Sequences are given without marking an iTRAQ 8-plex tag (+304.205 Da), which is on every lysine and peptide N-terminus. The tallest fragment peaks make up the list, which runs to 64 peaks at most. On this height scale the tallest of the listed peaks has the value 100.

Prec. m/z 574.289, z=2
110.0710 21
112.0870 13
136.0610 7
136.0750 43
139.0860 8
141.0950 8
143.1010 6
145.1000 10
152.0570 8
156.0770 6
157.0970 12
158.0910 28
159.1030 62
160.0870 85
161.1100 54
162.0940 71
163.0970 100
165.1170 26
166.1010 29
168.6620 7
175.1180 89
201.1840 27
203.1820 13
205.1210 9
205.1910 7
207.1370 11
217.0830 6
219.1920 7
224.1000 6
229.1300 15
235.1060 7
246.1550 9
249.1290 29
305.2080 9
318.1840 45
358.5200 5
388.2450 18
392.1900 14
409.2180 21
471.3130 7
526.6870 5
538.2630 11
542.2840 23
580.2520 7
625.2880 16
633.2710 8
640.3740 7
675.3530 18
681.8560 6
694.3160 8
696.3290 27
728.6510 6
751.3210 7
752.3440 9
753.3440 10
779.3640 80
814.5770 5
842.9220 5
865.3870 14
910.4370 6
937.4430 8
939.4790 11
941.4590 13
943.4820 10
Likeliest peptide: M[Oxidation]ASEYAR
ID confidence: confident
Modified residues: oxidation on M1; Theoretical neutral mass: 1146.5646 Da; Matched intensity: 22%; Backbone bonds with an ion: 6 of 6; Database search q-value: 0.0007; From protein: Biotin carboxylase (ACC2, B7GEB5)
Fragment annotation:
112.09 imm. R-NH3
136.08 imm. Y
158.09 y(1)-NH3
175.12 y(1)
229.13 y(2)-NH3
246.16 y(2)
392.19 y(3)-NH3
409.22 y(3)
538.26 y(4)
625.29 y(5)
696.33 y(6)

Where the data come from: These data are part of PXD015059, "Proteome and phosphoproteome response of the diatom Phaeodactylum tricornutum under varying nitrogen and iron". Species: Phaeodactylum tricornutum. Recorded for this sample: material: cells. The digest was prepared with trypsin. MS/MS acquired on LTQ Orbitrap Velos.